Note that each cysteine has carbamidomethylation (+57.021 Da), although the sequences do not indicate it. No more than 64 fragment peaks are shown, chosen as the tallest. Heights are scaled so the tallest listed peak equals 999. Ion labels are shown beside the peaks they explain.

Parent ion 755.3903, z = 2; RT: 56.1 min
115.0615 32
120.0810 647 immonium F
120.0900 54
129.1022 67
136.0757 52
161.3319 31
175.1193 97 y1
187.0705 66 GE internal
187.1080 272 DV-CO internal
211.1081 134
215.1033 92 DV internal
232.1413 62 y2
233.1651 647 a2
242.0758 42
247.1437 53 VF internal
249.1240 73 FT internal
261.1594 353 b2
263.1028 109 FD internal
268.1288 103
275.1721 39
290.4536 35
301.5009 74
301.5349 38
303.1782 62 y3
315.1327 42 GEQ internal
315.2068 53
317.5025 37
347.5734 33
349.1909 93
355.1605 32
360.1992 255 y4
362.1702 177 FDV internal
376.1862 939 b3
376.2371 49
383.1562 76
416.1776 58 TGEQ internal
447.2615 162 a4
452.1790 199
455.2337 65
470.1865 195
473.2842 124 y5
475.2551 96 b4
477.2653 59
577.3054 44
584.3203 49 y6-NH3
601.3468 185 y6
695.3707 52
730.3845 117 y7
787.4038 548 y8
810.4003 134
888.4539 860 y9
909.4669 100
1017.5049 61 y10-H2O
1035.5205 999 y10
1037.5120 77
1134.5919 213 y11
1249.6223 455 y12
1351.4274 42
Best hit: LFDVFTGEQIGAGR
Certainty: 99%
Other possibilities: none found
PTMs: none | Precursor error: +2.5 ppm | Cleavages seen: 12 of 13 | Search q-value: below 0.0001 | Precursor neutral mass: 1508.766 Da | Residues the ladder does not order: L1-F2

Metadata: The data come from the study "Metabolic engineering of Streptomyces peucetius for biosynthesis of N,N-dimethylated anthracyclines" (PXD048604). The sample was obtained from Streptomyces peucetius subsp. caesius. Proteolysis was carried out with trypsin. Instrument: Q Exactive HF (fragmentation by HCD).